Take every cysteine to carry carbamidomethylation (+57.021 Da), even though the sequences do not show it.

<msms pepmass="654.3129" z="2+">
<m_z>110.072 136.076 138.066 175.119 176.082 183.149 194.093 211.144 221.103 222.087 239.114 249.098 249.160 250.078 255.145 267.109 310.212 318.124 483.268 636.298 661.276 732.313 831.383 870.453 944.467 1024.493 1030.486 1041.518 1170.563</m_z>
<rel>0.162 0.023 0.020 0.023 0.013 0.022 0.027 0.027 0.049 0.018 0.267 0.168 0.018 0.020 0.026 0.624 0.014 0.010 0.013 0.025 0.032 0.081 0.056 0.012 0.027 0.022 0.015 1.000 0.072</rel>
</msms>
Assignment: HEPLVAYYCR, 0.99
Modifications: only the fixed ones
Theoretical neutral mass: 1306.6128 Da
Mass error: -1.2 ppm
Intensity explained: 91%
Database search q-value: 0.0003
Order taken from the database: Y7-C9
Identified fragments:
* 110.072 = immonium H
* 136.076 = immonium Y
* 175.119 = y1
* 183.149 = internal PL-28
* 211.144 = internal PL
* 239.114 = a2
* 249.098 = b2-18
* 267.109 = b2
* 310.212 = internal PLV
* 318.124 = y2-17
* 661.276 = y4
* 732.313 = y5
* 831.383 = y6
* 944.467 = y7
* 1024.493 = y8-17
* 1041.518 = y8
* 1170.563 = y9

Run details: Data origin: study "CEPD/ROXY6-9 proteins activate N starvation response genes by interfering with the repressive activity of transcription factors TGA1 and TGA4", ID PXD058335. Origin (species): Arabidopsis thaliana. Experimental condition: strain: Col-0; material: root; treatment: biotin 150 µM, 1 h; extract: streptavidin pull-down of biotinylated proteins. The proteins had been digested by trypsin. The mass spectrometer used for acquisition was Q Exactive HF. Processing: isotope clusters collapsed and converted to charge 1; other peaks left as measured.